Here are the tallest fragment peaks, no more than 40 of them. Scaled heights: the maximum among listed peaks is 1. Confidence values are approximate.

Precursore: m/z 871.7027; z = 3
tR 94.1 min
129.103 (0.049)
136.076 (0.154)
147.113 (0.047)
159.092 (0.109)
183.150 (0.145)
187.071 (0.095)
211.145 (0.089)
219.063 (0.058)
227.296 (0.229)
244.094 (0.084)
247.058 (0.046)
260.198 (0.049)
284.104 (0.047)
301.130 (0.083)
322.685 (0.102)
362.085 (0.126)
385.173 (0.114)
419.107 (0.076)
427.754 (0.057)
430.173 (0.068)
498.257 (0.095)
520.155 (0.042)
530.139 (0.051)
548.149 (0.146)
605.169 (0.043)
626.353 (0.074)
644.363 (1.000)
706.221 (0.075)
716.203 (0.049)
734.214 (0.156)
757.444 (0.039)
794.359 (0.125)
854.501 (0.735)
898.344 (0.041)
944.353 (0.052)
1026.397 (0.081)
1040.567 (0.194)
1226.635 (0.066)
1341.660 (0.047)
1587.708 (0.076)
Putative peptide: WNESMSYQPC[+45.9877]DGEGEPLPGTELK
Posterior probability: 0.99
Mods: methylthio (MMTS) blocking on C10
Elemental formula: C111H165N27O40S3
Precursor mass error: -0.3 ppm
Intensity explained: 87%
Cleavages seen: 12 of 22
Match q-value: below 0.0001
Protein: Oxysterol-binding protein-related protein 3B (ORP3B, Q9SR33)
Location: 297-319
Measured neutral mass: 2612.086 Da
Assigned peaks:
129.103 → y1-H2O
136.076 → Imm-Y
147.113 → y1
159.092 → Imm-W
183.150 → int(PL-CO)
187.071 → int(GE)
211.145 → int(PL)
219.063 → int(PC[+45.9877]-CO)
244.094 → int(NE)
247.058 → int(PC[+45.9877])
260.198 → y2
284.104 → b2-NH3
301.130 → b2
322.685 → y6 2+
362.085 → int(PC[+45.9877]D)
385.173 → int(PGTE)
419.107 → int(PC[+45.9877]DG)
427.754 → y8 2+
430.173 → b3
498.257 → int(PGTEL)
548.149 → int(PC[+45.9877]DGE)
605.169 → int(PC[+45.9877]DGEG)
626.353 → y6-H2O
644.363 → y6
757.444 → y7
794.359 → y15 2+
854.501 → y8
898.344 → b7
1026.397 → b8
1040.567 → y10
1226.635 → y12
1341.660 → y13
1587.708 → y15

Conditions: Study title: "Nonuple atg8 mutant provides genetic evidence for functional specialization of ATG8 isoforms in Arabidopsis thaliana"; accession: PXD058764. Biological source: Arabidopsis thaliana. Digestion was done with trypsin. Instrument: Orbitrap Exploris 480; fragmentation: HCD.